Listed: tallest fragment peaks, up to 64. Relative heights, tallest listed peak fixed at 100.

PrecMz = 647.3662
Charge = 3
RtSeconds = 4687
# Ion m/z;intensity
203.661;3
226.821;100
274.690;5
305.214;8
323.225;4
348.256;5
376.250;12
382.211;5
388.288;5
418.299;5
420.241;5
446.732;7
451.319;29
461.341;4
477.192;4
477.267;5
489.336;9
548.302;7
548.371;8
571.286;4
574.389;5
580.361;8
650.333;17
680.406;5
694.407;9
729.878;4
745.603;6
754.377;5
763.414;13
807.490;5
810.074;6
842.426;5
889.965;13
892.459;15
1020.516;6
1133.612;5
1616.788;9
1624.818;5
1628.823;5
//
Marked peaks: 451.32 y1+, 580.36 y2+, 694.41 y3+, 807.49 y4+, 420.24 b1+, 650.33 b3+, 763.41 b4+, 892.46 b5+, 1020.52 b6+, 1133.61 b7+, 305.21 tag ion
What it could be:
1) [+304.2071]-N[+0.9840]TELEQLINEK[+304.2071]: high
Calculated monoisotopic mass: 1939.0759 Da
Precursor mass error: +0.4 ppm
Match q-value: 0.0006
Order taken from the database: T2-E3

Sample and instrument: Digestion enzyme: trypsin. What were the spectra measured on? Orbitrap Fusion Lumos.